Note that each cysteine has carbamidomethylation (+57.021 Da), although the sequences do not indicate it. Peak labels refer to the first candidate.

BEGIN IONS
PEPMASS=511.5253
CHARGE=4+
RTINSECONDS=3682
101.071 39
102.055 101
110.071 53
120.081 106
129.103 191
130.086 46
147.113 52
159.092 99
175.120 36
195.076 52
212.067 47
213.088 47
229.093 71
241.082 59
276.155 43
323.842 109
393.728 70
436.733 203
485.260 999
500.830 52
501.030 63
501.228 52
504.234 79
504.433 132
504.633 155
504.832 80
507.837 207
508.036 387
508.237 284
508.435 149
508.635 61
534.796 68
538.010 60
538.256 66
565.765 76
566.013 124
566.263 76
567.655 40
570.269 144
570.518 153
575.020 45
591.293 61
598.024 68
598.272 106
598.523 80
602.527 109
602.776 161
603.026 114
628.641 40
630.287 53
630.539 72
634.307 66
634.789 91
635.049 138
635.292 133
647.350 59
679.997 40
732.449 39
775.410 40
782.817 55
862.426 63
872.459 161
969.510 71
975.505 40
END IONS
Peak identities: 175.120 y1, 647.350 y5, 775.410 y6, 872.459 y7, 436.733 y7^2, 969.510 y8, 485.260 y8^2, 323.842 y8^3, 534.796 y9^2, 567.655 y14^3, 229.093 b2, 862.426 b7, 975.505 b8, 212.067 b2-17, 732.449 int PFKFLV, 101.071 Q immonium, 102.055 E immonium, 120.081 F immonium
Rank 1: NNNPFKFLVPPQESQKR (99%)
Chemical formula: C92H143N27O26
Calculated monoisotopic mass: 2042.0698 Da
Mass error: +1.1 ppm
Measured neutral mass: 2042.072 Da

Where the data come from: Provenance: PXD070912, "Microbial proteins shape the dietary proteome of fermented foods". Sample conditions: material: tempeh; extract: SDS lysate, S-Trap tryptic peptides. Cleavage enzyme: trypsin. Mass spectrometer: Orbitrap Exploris 480. Fragmentation method: HCD.